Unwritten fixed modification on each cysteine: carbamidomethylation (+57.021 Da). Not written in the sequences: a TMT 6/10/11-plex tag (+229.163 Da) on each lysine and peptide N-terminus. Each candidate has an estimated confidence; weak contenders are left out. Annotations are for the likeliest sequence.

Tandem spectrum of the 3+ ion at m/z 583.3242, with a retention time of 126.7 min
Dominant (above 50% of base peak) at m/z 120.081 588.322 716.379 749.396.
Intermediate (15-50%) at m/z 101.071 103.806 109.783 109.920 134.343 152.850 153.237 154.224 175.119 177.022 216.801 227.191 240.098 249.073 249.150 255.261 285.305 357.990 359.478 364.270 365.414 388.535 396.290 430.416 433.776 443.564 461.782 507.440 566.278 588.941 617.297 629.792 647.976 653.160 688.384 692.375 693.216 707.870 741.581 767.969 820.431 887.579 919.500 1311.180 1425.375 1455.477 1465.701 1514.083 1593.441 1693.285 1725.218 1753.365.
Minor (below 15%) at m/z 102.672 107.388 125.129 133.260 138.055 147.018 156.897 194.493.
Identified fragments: 101.071 is Q immonium | 120.081 is F immonium | 175.119 is y_1 | 588.322 is b_3 | 688.384 is a_4 | 692.375 is y_5 | 716.379 is b_4 | 749.396 is y_6 | 820.431 is y_7 | 919.500 is y_8
Proposed sequence: TQEQIVAGFQELR, high, 99%
Modifications: only the fixed ones | Monoisotopic mass: 1746.9467 Da | Error: +2.3 ppm | Explained intensity: 31% | Protein match: Prefoldin subunit 2 (MGAL_10B003478, A0A8B6BNH3) | Observed mass: 1746.951 Da | Residues the ladder does not order: T1-E3, F9-L12

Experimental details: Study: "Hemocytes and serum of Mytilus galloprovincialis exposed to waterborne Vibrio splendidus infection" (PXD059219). The sample was obtained from Mytilus galloprovincialis. Protein digestion was performed with trypsin. Instrument = LTQ Orbitrap Elite.